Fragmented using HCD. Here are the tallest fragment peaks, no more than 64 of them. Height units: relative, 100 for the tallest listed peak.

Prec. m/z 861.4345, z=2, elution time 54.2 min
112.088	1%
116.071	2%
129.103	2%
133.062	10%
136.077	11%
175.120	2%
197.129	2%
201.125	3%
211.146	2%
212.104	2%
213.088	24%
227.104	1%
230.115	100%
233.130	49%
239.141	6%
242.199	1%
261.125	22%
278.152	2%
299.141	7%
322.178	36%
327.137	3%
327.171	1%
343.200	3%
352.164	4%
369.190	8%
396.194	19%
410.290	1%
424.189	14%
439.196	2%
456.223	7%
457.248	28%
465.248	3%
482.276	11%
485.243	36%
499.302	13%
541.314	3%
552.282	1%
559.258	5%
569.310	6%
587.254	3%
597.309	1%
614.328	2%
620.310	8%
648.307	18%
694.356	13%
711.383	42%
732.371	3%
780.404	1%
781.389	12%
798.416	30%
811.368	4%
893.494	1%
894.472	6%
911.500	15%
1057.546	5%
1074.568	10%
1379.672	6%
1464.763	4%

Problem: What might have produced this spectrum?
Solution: (pyro)-QLPYYYLSPDRIPN
P(correct): 0.99
Alternatives: n/a

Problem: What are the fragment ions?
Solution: 133.062 [y1]; 230.115 [y2]; 343.200 [y3]; 499.302 [y4]; 614.328 [y5]; 711.383 [y6]; 798.416 [y7]; 911.500 [y8]; 1074.568 [y9]; 322.178 [b3]; 485.243 [b4]; 648.307 [b5]; 811.368 [b6]; 1379.672 [b11]; 212.104 [y2-18]; 213.088 [y2-17]; 482.276 [y4-17]; 597.309 [y5-17]; 694.356 [y6-17]; 780.404 [y7-18]; 781.389 [y7-17]; 893.494 [y8-18]; 894.472 [y8-17]; 1057.546 [y9-17]; 197.129 [a2]; 457.248 [a4]; 620.310 [a5]; 201.125 [internal LS]; 211.146 [internal LP]; 233.130 [internal PY-28]; 261.125 [internal PY]; 299.141 [internal YY-28]; 327.137 [internal YY]; 369.190 [internal PDR]; 424.189 [internal PYY]; 456.223 [internal SPDR]; 587.254 [internal PYYY]; 112.088 [R-17 immonium]; 136.077 [Y immonium]

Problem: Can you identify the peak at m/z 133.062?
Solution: Peak at m/z 133.062, assigned y1: the last residue (N), charge 1+.

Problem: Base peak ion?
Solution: At m/z 230.115 the ion is y2, which denotes the last 2 residues (PN), charge 1+.

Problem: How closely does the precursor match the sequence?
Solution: Since the calculated m/z is 861.4303, the error works out to +4.9 ppm.

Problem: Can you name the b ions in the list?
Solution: b3, b4, b5, b6 and b11.